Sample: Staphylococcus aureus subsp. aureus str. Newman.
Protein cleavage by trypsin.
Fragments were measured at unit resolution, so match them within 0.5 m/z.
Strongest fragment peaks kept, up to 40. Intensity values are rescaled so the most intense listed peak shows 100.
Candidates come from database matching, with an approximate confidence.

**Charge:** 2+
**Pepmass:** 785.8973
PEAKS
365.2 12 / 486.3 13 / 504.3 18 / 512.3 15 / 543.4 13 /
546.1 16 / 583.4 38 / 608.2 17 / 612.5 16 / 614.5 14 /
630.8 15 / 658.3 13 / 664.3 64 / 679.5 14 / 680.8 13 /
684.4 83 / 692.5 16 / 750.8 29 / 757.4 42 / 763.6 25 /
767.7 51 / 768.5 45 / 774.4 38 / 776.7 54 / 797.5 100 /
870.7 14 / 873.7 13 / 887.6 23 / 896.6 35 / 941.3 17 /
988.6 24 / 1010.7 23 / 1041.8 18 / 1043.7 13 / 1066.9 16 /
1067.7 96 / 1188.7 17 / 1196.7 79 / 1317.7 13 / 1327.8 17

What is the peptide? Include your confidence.
SGVMEGNVITAEEVK[+8.0142] [confident]

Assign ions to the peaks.
| m/z | ion |
|---|---|
| 512.3 | y4 |
| 583.4 | y5 |
| 684.4 | y6 |
| 797.5 | y7 |
| 896.6 | y8 |
| 1010.7 | y9 |
| 1067.7 | y10 |
| 1196.7 | y11 |
| 1327.8 | y12 |
| 664.3 | y12 2+ |
| 504.3 | b5 |
| 774.4 | b8 |
| 887.6 | b9 |
| 988.6 | b10 |
| 1188.7 | b12 |
| 1317.7 | b13 |
| 486.3 | b5-H2O |
| 543.4 | b6-H2O |
| 658.3 | b7-NH3 |
| 757.4 | b8-NH3 |
| 776.7 | precursor-H2O 2+ |